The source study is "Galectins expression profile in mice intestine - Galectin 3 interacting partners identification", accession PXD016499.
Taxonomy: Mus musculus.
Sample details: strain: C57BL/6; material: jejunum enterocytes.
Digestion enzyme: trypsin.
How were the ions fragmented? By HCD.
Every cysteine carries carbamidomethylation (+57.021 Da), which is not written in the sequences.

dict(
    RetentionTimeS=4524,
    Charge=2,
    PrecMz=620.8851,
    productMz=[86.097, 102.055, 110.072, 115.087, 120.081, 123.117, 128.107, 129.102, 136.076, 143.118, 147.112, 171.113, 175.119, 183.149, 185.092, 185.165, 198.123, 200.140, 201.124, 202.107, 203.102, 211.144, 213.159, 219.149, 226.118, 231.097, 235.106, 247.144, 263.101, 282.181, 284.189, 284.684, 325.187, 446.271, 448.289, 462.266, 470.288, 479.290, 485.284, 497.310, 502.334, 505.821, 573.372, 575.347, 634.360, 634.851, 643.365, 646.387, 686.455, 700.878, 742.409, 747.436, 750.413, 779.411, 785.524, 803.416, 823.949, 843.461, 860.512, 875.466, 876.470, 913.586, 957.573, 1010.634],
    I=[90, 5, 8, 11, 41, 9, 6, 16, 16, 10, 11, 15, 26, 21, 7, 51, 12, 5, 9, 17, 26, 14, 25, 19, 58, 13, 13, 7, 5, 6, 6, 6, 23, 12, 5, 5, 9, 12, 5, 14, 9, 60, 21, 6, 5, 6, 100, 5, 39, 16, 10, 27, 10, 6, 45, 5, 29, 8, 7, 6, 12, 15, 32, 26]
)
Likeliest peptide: GIIPLTAISTVR [0.99]
PTMs: none
Theoretical neutral mass: 1239.7551 Da
Matched intensity: 21%
Cleavages seen: 8 of 11
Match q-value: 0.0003
Source protein: Arf-GAP with Rho-GAP domain, ANK repeat and PH domain-containing protein 2 (Arap2, Q8BZ05)
Location: 523-534
Species: Mus musculus
Neutral mass: 1239.756 Da
Ions assigned: L/I immonium 86.10, a2 143.12, b2 171.11, y1 175.12, y4 462.27, y9-H2O(2+) 470.29, y9(2+) 479.29, y5 575.35, y6 646.39, y7 747.44, y8 860.51, y9 957.57
Another precursor seems to contribute: TEPQVLATLLR/2 at m/z 620.87, with b2 231.10, y4 502.33, y5 573.37, y6 686.46, y7 785.52, y8 913.59, y9 1010.63